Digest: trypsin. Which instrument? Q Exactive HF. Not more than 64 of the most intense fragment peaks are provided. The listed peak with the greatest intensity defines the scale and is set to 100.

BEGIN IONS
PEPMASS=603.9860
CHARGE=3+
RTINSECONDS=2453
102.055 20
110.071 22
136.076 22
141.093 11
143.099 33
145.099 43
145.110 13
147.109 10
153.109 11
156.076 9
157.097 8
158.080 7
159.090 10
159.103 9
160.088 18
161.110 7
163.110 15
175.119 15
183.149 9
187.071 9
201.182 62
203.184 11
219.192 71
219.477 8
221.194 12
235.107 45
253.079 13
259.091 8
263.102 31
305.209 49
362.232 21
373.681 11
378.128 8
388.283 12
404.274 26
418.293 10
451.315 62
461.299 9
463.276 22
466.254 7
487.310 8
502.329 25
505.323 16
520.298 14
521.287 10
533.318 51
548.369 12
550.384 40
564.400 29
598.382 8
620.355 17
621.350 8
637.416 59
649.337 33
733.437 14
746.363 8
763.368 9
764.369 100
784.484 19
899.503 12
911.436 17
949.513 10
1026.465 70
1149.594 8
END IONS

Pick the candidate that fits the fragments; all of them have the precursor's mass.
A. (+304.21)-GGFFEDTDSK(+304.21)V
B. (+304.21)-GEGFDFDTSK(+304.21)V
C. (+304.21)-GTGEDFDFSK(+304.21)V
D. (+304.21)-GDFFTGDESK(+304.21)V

C.

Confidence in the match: very high
Assignments: E immonium (102.055); cleaved tag (305.209); b1 (362.232); internal DFD (378.128); b2 (463.276); b3 (520.298); y2 (550.384); a4 (621.350); y3 (637.416); b4 (649.337); b5-18 (746.363); b5 (764.369); y4 (784.484); y5 (899.503); b6 (911.436); b7 (1026.465)